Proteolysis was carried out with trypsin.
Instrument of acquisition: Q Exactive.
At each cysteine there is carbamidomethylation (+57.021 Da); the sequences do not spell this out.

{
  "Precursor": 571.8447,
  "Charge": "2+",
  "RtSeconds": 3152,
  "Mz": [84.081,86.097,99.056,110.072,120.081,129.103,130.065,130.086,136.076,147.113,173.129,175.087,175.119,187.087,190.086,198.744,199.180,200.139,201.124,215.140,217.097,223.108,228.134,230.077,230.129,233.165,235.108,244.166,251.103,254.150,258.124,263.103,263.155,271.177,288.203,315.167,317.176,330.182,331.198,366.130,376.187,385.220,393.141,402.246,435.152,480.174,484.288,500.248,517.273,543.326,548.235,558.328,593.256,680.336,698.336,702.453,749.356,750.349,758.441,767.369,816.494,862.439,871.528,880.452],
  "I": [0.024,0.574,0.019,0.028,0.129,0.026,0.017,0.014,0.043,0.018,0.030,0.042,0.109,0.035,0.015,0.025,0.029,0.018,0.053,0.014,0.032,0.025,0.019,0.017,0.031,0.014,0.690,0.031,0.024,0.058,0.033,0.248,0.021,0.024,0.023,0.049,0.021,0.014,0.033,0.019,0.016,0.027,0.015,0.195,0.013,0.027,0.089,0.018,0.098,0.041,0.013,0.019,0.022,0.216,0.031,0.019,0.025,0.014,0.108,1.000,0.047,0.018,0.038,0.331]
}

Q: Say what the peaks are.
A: 147.113 (y1+) | 244.166 (y2+) | 331.198 (y3+) | 558.328 (y5+) | 758.441 (y7+) | 871.528 (y8+) | 129.103 (y1-H2O+) | 130.086 (y1-NH3+) | 254.150 (b3-H2O+) | 84.081 (imm(K-NH3)) | 86.097 (imm(L/I))

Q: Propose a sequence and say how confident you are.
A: GTLISINISPK
Match confidence: secure, 99%
Probable second peptide in the scan: DFISYDNIR (2+), giving 175.119 (y1+) | 263.103 (b2+) | 288.203 (y2+) | 376.187 (b3+) | 402.246 (y3+) | 517.273 (y4+) | 680.336 (y5+) | 767.369 (y6+) | 880.452 (y7+)